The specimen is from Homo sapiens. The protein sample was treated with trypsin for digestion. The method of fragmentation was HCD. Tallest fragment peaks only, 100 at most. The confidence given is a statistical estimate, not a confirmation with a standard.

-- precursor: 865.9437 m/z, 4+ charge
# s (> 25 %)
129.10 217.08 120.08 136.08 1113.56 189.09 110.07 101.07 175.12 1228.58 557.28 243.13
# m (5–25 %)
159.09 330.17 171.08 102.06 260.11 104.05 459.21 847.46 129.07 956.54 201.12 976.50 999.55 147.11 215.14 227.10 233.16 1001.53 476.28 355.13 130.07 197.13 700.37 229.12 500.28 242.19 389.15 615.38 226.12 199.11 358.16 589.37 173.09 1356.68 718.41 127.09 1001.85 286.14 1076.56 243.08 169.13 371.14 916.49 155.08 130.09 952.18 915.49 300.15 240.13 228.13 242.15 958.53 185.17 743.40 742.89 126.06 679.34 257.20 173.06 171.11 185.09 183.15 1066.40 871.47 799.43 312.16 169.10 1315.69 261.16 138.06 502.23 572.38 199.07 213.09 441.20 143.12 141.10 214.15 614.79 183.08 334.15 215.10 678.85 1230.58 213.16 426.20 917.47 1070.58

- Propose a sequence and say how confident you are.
  TDLEMQIEGLKEELAYLKKN[+0.9840]HEEEISTLR, almost certain

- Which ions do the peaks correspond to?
  101.07 = immonium Q | 102.06 = immonium E | 104.05 = immonium M | 110.07 = immonium H | 136.08 = immonium Y | 175.12 = y1+ | 189.09 = a2+ | 199.07 = b2-H2O+ | 217.08 = b2+ | 300.15 = int IEG | 312.16 = b3-H2O+ | 330.17 = b3+ | 358.16 = int DLE | 441.20 = b4-H2O+ | 459.21 = b4+ | 476.28 = y4+ | 502.23 = int LEMQ | 557.28 = y9++ | 614.79 = y10++ | 678.85 = y11++ | 679.34 = y11++ isotope | 718.41 = y6+ | 742.89 = y12++ | 799.43 = y13++ | 847.46 = y7+ | 916.49 = y15++ | 976.50 = y8+ | 1001.53 = y25+++ | 1113.56 = y9+ | 1228.58 = y10+ | 1315.69 = y22++ | 1356.68 = y11+

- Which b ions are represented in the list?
  b2, b3 and b4.